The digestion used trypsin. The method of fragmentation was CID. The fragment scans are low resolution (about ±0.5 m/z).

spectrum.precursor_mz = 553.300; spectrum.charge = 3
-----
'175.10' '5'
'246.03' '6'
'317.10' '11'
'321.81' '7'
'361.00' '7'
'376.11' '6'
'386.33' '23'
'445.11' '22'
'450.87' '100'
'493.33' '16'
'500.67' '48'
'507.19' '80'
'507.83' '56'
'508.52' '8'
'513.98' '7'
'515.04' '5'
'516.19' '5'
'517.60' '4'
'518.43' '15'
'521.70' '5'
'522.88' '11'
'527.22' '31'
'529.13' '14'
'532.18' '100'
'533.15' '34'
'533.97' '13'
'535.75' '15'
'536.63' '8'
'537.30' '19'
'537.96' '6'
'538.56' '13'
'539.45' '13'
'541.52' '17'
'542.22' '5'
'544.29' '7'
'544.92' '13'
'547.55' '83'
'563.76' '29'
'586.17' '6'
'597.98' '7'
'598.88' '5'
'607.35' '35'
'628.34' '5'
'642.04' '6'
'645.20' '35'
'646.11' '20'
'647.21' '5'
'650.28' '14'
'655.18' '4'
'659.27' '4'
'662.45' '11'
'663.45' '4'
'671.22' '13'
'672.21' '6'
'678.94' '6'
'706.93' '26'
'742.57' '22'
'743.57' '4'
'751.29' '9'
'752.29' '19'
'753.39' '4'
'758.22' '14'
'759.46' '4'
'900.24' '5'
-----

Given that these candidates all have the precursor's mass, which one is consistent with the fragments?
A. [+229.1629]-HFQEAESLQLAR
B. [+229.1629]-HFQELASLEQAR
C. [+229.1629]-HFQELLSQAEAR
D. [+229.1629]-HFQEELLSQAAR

Choose D, [+229.1629]-HFQEELLSQAAR.

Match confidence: high
Assignments: 175.10 -> y1+, 246.03 -> y2+, 317.10 -> y3+, 445.11 -> y4+, 532.18 -> y5+, 645.20 -> y6+, 758.22 -> y7+, 508.52 -> y9++, 386.33 -> b4++, 900.24 -> b5+, 450.87 -> b5++, 507.19 -> b6++, 607.35 -> b8++, 671.22 -> b9++, 706.93 -> b10++, 742.57 -> b11++, 662.45 -> b9-H2O++, 563.76 -> b7++ or y10-H2O++, 547.55 -> precursor-H2O+++, 533.15 -> y5+ M+1